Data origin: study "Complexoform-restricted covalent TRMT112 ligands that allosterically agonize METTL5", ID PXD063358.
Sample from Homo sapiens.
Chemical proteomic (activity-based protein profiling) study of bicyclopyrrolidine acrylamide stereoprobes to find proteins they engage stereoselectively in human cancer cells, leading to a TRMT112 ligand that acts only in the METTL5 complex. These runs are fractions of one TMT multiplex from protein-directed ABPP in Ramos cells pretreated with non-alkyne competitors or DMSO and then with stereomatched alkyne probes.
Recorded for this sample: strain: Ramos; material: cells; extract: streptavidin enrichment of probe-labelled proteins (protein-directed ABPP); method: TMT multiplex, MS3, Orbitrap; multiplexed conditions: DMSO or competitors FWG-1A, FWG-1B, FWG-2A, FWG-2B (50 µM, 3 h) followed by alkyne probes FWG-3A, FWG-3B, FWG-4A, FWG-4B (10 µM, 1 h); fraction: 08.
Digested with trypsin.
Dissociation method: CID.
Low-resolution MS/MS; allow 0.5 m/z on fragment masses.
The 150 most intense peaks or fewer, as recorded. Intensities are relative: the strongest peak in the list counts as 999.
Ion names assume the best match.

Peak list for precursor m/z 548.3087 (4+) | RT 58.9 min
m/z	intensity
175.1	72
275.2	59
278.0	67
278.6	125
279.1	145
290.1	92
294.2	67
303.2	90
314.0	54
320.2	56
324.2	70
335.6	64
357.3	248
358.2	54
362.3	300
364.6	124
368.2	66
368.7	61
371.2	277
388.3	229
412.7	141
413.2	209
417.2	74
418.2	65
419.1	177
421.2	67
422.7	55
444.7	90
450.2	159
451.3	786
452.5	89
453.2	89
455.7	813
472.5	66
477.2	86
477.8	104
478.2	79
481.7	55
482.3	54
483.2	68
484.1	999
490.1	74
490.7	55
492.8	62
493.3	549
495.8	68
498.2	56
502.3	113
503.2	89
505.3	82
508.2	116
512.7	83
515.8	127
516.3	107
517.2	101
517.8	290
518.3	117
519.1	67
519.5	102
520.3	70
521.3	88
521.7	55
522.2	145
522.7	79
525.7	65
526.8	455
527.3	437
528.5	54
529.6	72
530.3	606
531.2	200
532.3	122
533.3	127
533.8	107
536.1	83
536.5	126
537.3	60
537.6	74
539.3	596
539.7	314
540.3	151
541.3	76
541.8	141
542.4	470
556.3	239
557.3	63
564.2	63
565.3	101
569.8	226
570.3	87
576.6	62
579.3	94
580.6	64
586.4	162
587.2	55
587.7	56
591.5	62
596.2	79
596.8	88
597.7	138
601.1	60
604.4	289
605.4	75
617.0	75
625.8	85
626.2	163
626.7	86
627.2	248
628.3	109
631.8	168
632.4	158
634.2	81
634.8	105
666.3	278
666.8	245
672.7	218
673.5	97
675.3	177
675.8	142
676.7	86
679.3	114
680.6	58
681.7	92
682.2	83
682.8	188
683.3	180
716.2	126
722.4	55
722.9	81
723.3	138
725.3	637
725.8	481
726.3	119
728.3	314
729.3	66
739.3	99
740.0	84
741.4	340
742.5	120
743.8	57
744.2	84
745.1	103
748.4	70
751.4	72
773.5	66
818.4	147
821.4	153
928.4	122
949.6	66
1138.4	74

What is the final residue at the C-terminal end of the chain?
R (arginine).

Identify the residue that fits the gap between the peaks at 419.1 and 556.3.
Gap of 137.2 observed, consistent with residue mass 137.1 for histidine (H).

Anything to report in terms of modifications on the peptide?
Yes: a TMTpro tag on the N-terminus.

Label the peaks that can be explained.
175.1 is y1+ | 290.1 is y2+ | 419.1 is y3+ | 556.3 is y4+ | 627.2 is y5+ | 728.3 is y6+ | 928.4 is y8+ | 521.3 is y9++ | 569.8 is y10++ | 626.7 is y11++ | 725.3 is y13++ | 484.1 is y13+++ | 604.4 is b3+ | 741.4 is b4+ | 526.8 is b7++ | 631.8 is b9++ | 675.3 is b10++ | 586.4 is b3-H2O+ | 557.3 is y4+ 13C | 605.4 is b3+ 13C | 628.3 is y5+ 13C | 729.3 is y6+ 13C | 742.5 is b4+ 13C

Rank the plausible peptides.
[+304.2071]-VISHPTLPISITAHEDR
Confidence: confident

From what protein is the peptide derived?
Striatin (STRN, O43815), residues 670 to 686.

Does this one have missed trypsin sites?
Zero missed sites.

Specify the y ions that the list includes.
y1, y2, y3, y4, y5, y6, y8, y9, y10, y11 and y13.